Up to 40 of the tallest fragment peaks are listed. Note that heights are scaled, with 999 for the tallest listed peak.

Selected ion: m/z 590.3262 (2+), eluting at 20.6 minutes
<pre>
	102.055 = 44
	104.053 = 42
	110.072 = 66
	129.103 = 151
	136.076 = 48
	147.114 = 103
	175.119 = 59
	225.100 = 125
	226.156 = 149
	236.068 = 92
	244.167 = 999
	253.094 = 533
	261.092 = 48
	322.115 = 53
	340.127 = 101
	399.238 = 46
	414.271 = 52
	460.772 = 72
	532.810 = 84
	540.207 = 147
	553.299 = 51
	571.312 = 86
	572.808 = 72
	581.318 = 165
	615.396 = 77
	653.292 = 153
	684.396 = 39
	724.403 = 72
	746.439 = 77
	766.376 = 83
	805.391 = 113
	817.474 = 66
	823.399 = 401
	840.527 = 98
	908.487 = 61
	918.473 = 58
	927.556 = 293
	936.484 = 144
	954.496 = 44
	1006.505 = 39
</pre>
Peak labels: 147.114 is y1 | 244.167 is y2 | 414.271 is y4 | 840.527 is y8 | 927.556 is y9 | 532.810 is y10^2 | 253.094 is b2 | 340.127 is b3 | 540.207 is b5 | 653.292 is b6 | 766.376 is b7 | 823.399 is b8 | 936.484 is b9 | 129.103 is y1-H2O | 226.156 is y2-H2O | 322.115 is b3-H2O | 805.391 is b8-H2O | 918.473 is b9-H2O | 225.100 is a2 | 908.487 is a9 | 581.318 is parent-H2O^2 | 102.055 is imm(E) | 110.072 is imm(H)
Interpretation: DHSAELLGIPK - 99%
Modified residues: none
Calculated mass: 1178.6295 Da
Explained intensity: 80%
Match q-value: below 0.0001
Source protein: Methylenetetrahydrofolate reductase (DEACI_0514, A0A8S0X389)
Residues: 499-509
Protein's organism: Acididesulfobacillus acetoxydans
Measured neutral mass: 1178.638 Da
Residues whose order the peaks leave open: A4-E5
Looks chimeric with: RIEPLDTEAMAQIRK [z=3] - 399.238 is b3 | 615.396 is y5 | 724.403 is b6 | 746.439 is y6 | 817.474 is y7 | 954.496 is b8

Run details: Derived from Acididesulfobacillus acetoxydans. Experimental condition: strain: DSM 29876; material: cells; medium: anoxic basal medium with glycerol and yeast extract; time: mid-exponential phase; treatment: nitrate as electron acceptor (20 mM nitrate). Digest: trypsin. For these measurements the instrument was Orbitrap Exploris 480 and fragmentation was done by HCD.